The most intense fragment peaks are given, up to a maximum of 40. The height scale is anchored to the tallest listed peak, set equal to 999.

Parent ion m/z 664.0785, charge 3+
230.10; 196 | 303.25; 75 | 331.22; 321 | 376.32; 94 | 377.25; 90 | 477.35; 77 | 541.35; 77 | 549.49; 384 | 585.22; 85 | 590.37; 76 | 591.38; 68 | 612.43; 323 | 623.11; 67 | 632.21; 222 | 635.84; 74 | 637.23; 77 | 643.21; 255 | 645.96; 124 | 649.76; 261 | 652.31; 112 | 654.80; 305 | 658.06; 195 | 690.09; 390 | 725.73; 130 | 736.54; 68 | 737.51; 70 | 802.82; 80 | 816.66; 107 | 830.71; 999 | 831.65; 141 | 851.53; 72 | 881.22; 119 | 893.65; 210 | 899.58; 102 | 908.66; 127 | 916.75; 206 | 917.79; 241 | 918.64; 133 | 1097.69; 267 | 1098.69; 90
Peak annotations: y8 at 1097.69; y8++ at 549.49; y9++ +A at 585.22; y11++ +PL at 690.09; y12++ +A at 725.73; y14++ +PL at 830.71; b1 +(tmt)-T at 331.22; b3 +PL at 541.35; b4 +A at 612.43; b7 +PLA at 893.65; b12++ at 816.66; b14++ +PS at 908.66; b14-H2O++ at 899.58; a1 at 303.25; prec-H2O+++ at 658.06; y8 isotope at 1098.69
Leading candidate: (tmt)-TPLAPLAPNLGK(tmt)PSR (confidence 99%)
PTMs: a TMT 6/10/11-plex tag on the N-terminus and a TMT 6/10/11-plex tag on K12 | Chemical formula: C85[13C]8H158N22[15N]2O23 | Calculated mass: 1989.2141 Da | Error: -0.2 ppm | Intensity explained: 55% | Cleavages seen: 7 of 14 | Protein match: Neuron navigator 1 (NAV1, Q8NEY1) | Residues: 159-173 | Order not shown by the fragments: P2-L3, P5-L6, P8-K12, P13-S14

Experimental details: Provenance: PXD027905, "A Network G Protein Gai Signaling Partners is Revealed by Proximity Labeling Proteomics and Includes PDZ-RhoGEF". The analysed material came from Homo sapiens. The digesting enzyme was trypsin. Acquisition: CID on Orbitrap Fusion. MS2 resolution: low (0.5 m/z tolerance).